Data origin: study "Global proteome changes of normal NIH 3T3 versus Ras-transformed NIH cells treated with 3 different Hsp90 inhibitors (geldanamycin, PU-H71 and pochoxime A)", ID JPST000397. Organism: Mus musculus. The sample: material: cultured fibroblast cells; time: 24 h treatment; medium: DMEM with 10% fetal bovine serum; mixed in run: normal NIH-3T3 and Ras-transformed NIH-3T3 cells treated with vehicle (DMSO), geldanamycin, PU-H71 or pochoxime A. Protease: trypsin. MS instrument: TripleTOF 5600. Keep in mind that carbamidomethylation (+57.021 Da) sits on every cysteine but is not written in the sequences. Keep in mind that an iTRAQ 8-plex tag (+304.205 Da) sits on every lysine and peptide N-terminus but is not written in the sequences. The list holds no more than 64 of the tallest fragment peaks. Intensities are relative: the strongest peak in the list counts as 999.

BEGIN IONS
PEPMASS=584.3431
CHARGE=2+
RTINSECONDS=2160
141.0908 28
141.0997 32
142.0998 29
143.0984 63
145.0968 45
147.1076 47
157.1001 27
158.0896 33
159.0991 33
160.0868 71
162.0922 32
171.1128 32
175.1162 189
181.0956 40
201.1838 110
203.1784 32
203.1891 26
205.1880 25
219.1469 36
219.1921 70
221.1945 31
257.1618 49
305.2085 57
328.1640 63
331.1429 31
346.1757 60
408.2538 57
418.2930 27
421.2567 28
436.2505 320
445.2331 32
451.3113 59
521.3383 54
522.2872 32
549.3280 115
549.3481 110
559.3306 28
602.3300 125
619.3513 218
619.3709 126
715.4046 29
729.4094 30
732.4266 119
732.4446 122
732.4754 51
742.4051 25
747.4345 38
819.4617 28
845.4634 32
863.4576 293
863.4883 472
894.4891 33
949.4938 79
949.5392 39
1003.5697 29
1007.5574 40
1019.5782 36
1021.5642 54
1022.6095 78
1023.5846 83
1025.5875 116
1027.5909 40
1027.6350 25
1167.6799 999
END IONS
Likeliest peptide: MLPTFVR
Chance of being right: 0.98
Formula: C47[13C]7H90N13[15N]O12S | Calculated monoisotopic mass: 1166.6789 Da | Share of listed intensity explained: 48% | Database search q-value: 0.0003 | Observed mass: 1166.672 Da | Residues the ladder does not order: P3-T4
Peak assignments: [(158.0896, "y_1-NH3+"), (175.1162, "y_1+"), (257.1618, "y_2-NH3+"), (305.2085, "cleaved tag"), (328.1640, "internal-PTF-H2O"), (346.1757, "internal-PTF"), (408.2538, "a_1+"), (421.2567, "y_3+"), (436.2505, "b_1+"), (521.3383, "a_2+"), (549.3280, "b_2+"), (602.3300, "y_5-NH3+"), (619.3513, "y_5+"), (715.4046, "y_6-NH3+"), (729.4094, "b_4-H2O+"), (732.4446, "y_6+"), (747.4345, "b_4+"), (894.4891, "b_5+"), (1167.6799, "p+")]